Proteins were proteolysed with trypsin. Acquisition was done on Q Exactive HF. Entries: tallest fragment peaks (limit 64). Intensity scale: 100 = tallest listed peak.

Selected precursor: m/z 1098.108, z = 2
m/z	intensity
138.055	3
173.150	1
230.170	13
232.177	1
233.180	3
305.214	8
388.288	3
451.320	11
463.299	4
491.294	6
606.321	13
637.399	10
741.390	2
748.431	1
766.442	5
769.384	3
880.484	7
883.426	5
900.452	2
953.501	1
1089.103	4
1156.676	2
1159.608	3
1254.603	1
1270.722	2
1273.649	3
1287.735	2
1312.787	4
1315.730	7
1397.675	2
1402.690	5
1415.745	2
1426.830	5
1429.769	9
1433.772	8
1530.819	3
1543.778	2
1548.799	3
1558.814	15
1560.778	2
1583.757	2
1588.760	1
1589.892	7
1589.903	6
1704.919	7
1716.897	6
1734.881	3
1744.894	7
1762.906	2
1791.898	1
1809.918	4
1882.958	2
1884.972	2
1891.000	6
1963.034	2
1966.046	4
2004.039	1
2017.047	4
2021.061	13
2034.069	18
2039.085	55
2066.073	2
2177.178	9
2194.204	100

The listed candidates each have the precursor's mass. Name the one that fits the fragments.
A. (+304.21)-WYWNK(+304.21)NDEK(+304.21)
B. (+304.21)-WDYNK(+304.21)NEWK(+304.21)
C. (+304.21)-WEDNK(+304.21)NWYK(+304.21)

B, that is, (+304.21)-WDYNK(+304.21)NEWK(+304.21). Matched b and y ions: 4 for A, 16 for B and 4 for C.

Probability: 99%
Peak assignments: 451.320 is y1, 637.399 is y2, 766.442 is y3, 880.484 is y4, 1312.787 is y5, 1426.830 is y6, 1589.892 is y7, 1704.919 is y8, 491.294 is b1, 606.321 is b2, 769.384 is b3, 883.426 is b4, 1315.730 is b5, 1429.769 is b6, 1558.814 is b7, 1744.894 is b8, 748.431 is y3-H2O, 463.299 is a1, 741.390 is a3, 1287.735 is a5, 1530.819 is a7, 1716.897 is a8, 1089.103 is parent-H2O++, 305.214 is intact tag